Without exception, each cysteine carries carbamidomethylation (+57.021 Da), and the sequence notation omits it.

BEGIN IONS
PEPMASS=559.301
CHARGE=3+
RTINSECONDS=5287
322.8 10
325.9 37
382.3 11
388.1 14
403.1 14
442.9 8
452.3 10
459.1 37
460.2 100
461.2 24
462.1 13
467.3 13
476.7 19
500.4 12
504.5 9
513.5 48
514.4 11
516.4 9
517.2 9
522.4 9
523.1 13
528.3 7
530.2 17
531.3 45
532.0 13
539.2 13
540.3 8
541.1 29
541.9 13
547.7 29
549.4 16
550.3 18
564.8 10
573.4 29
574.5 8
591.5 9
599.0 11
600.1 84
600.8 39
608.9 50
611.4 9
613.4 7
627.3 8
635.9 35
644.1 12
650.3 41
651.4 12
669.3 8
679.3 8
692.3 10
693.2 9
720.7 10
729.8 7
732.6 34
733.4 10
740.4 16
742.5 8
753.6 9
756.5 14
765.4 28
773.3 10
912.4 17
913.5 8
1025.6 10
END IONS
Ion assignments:
y4	403.1
y5 +G	460.2
y6 +A	531.3
y7 +L	644.1
y7^2+	322.8
y8 +E	773.3
y10^2+ +LL	500.4
y11^2+ +E	564.8
y12^2+ +A	600.8
y13^2+ +A	635.9
y14^2+ +L	692.3
b8^2+	452.3
b10^2+ +EL	573.4
b11^2+ +A	608.9
b14^2+ +GNA	729.8
b3-H2O	388.1
b4-H2O	459.1
b5-H2O	530.2
y5 M+1	461.2
Possible peptides:
#1 EYLAAELLELAGNAAK (prob. 50%)
#2 EYLAAEILELAGNAAK (prob. 50%)
Observed mass: 1674.881 Da

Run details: Digestion: trypsin. The fragmentation method was CID. MS2 resolution: low (0.5 m/z tolerance).